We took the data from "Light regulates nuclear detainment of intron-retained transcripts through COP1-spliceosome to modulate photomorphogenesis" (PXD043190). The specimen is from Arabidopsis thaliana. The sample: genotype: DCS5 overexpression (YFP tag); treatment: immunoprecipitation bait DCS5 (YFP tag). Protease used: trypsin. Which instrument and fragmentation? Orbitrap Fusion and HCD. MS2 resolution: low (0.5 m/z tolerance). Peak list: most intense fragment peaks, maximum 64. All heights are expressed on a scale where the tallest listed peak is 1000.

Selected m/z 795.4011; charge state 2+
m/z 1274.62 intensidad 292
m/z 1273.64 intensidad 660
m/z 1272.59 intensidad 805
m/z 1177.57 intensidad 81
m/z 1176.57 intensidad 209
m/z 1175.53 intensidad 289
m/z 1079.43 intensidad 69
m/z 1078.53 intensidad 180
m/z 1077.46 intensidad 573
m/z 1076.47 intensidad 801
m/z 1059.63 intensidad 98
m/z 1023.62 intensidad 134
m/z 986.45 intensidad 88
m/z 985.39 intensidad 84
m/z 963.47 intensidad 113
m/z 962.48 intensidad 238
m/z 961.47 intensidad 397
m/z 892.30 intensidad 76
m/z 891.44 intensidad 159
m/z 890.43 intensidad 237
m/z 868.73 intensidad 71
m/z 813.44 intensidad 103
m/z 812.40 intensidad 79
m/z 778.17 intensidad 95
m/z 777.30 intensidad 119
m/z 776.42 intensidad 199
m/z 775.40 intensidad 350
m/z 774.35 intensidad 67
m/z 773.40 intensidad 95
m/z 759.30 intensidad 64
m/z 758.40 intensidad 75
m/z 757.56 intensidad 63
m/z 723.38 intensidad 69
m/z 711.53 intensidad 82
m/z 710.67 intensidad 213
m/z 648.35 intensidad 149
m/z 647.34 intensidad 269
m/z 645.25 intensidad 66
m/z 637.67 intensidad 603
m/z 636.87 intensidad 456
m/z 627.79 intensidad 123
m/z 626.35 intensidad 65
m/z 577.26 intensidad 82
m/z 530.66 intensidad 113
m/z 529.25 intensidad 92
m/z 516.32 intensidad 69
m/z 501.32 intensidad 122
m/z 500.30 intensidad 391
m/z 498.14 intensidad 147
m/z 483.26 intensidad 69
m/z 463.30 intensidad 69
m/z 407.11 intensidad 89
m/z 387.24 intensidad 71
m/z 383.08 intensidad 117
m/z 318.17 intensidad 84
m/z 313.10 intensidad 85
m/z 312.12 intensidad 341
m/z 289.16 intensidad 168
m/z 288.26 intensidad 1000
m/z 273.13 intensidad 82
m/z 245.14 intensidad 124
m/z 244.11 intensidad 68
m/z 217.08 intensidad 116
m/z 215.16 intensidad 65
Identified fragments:
* 288.26 = y2 +LR
* 500.30 = y4 +PD
* 647.34 = y5 +F
* 775.40 = y6 +Q
* 890.43 = y7 +D
* 961.47 = y8 +A
* 1076.47 = y9 +D
* 1175.53 = y10 +V
* 1272.59 = y11 +P
* 636.87 = y11++
* 318.17 = b3 +GLF
* 483.26 = y4-NH3
* 758.40 = y6-NH3
* 387.24 = a4
* 501.32 = y4 M+1
* 648.35 = y5 M+1
* 776.42 = y6 M+1
* 891.44 = y7 M+1
* 962.48 = y8 M+1
* 1077.46 = y9 M+1
* 1176.57 = y10 M+1
* 1273.64 = y11 M+1
Sequences that fit:
* GLFPVDADQFPDLR - near certain
Theoretical neutral mass: 1588.7886 Da
Precursor error: -0.6 ppm
Intensity explained: 60%
Bonds covered: 9 of 13
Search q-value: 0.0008
Source protein: Translation factor GUF1 homolog, chloroplastic (At5g08650, Q9FNM5)
Position in protein: 379-392
Protein's organism: Arabidopsis thaliana
Peptide ends: one end was not made by the enzyme
Residues whose order the peaks leave open: G1-F3, P11-D12, L13-R14